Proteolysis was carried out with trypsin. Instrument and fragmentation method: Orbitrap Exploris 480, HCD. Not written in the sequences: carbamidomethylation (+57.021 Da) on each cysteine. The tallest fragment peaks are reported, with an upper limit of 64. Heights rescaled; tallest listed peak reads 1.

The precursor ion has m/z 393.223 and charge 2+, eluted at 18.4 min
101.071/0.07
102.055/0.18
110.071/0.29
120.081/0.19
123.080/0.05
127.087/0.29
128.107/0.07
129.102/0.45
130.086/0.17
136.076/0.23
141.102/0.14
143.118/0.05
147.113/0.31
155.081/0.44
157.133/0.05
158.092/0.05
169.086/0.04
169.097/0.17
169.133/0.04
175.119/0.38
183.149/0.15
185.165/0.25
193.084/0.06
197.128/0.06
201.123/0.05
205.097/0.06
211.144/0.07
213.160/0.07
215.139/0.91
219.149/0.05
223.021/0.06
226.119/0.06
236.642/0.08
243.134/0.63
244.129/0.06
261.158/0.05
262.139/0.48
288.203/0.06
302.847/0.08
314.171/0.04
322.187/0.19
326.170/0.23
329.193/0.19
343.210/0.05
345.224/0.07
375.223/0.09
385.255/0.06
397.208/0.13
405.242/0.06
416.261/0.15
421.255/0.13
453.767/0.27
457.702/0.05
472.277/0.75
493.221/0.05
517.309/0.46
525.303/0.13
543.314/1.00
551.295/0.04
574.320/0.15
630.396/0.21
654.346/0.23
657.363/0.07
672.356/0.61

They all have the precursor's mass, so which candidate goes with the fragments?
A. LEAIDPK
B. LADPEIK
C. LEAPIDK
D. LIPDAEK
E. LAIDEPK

Option C, LEAPIDK.

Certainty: near certain, 99%
Fragment ions:
ion	m/z
y1	147.11
y2	262.14
y3	375.22
y4	472.28
y4^2	236.64
y5	543.31
y6	672.36
b2	243.13
b3	314.17
y1-H2O	129.10
y1-NH3	130.09
y2-H2O	244.13
y5-H2O	525.30
y6-H2O	654.35
a2	215.14
internal AP-CO	141.10
internal AP	169.10
internal PI-CO	183.15
internal PI	211.14
internal PID	326.17
internal APID	397.21
immonium E	102.06